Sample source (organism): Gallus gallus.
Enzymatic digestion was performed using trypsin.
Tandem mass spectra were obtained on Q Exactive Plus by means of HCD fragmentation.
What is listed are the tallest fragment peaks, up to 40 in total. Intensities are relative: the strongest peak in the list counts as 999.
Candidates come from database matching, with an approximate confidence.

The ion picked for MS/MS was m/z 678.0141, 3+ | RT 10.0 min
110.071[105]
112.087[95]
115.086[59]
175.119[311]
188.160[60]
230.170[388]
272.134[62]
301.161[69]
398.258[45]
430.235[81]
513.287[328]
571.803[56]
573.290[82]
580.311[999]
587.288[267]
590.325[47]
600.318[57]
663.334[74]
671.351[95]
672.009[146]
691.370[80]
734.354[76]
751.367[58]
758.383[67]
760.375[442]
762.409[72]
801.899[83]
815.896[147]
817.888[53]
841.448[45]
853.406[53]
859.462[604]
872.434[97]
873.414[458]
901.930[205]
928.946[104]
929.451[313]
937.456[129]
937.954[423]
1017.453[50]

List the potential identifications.
(+229.16)-PADSASDSGRPATSTLNR
ID confidence: 0.99

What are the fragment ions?
175.12 [y1], 590.33 [y5], 691.37 [y6], 762.41 [y7], 859.46 [y8], 430.24 [y8(2+)], 580.31 [y11(2+)], 760.38 [y15(2+)], 817.89 [y16(2+)], 853.41 [y17(2+)], 398.26 [b2], 513.29 [b3], 600.32 [b4], 671.35 [b5], 758.38 [b6], 873.41 [b7], 587.29 [b10(2+)], 815.90 [b15(2+)], 872.43 [b16(2+)], 929.45 [b17(2+)], 272.13 [y2-NH3], 841.45 [y8-H2O], 571.80 [y11-NH3(2+)], 751.37 [y15-H2O(2+)], 672.01 [precursor-H2O(3+)], 301.16 [internal SGR], 112.09 [immonium R-NH3], 230.17 [cleaved tag]

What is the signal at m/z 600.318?
m/z 600.318 is labelled b4, which refers to the first 4 residues (PADS), charge 1+.

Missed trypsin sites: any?
It has none.

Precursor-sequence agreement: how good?
Referenced to the computed m/z of 678.0134, the error is +1.0 ppm.